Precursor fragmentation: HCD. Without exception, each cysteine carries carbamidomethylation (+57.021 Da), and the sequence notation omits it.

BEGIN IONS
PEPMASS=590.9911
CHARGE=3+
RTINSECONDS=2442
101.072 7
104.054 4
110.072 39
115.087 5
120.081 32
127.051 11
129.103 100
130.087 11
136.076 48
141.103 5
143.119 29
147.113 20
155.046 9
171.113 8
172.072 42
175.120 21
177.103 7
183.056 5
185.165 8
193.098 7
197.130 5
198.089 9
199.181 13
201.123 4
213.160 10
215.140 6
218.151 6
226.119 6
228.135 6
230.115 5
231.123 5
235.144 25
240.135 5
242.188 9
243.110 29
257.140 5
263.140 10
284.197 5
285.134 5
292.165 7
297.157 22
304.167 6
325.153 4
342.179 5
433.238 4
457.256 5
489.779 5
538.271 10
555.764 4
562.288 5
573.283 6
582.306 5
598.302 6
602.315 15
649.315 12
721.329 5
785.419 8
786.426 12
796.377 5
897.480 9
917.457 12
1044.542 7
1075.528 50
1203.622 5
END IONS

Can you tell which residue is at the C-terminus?
K, that is, lysine.

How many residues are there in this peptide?
Its length is 17 residues.

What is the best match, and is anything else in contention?
GNAVIIKPSELSENTAK
Estimated confidence: 99%

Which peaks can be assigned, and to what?
y1	147.113
y2	218.151
y4	433.238
y5	562.288
y6	649.315
y10	1075.528
y10++	538.271
y11	1203.622
y11++	602.315
b2	172.072
b3	243.110
b4	342.179
y1-H2O	129.103
y1-NH3	130.087
y2-NH3	201.123
b2-NH3	155.046
b4-NH3	325.153
int(AVI)	284.197

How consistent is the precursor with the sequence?
The calculated m/z is 590.9914, so the error is -0.5 ppm.